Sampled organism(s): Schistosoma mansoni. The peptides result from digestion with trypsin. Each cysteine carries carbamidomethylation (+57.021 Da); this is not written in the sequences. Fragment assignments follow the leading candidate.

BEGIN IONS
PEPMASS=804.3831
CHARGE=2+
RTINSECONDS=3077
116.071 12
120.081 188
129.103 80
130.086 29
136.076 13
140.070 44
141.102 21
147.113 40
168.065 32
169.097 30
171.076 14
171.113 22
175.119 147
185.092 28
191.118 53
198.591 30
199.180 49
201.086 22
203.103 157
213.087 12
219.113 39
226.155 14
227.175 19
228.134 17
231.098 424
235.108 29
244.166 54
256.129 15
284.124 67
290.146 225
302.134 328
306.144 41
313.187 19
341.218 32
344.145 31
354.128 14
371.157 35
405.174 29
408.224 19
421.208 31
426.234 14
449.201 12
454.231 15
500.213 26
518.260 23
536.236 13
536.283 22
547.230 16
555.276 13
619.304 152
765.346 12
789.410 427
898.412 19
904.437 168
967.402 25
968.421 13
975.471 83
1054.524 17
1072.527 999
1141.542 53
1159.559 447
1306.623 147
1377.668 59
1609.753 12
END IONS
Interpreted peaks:
175.12: y1
290.15: y2
405.17: y3
518.26: y4
619.30: y5
789.41: y7
904.44: y8
975.47: y9
1072.53: y10
1159.56: y11
1306.62: y12
1377.67: y13
231.10: b2
302.13: b3
449.20: b4
536.24: b5
1054.52: y10-18
1141.54: y11-18
213.09: b2-18
284.12: b3-18
203.10: a2
421.21: a4
141.10: int. PA-28
169.10: int. PA
171.11: int. GI
185.09: int. SP
191.12: int. AF-28
201.09: int. EA
219.11: int. AF
235.11: int. FS
256.13: int. SPA
306.14: int. AFS
344.15: int. IDD
371.16: int. SPAD
454.23: int. PADGI
555.28: int. PADGIT
120.08: immonium F
Ranking:
1) TEAFSPADGITIDDR - high
Calculated mass: 1606.7475 Da | Precursor mass error: +2.6 ppm | Intensity explained: 87% | Bonds covered: 12 of 14 | From protein: Sec24-related C, d (G4VKC5) | Protein's organism: Schistosoma mansoni | Order not fixed by the main ion series: T1-E2, G9-I10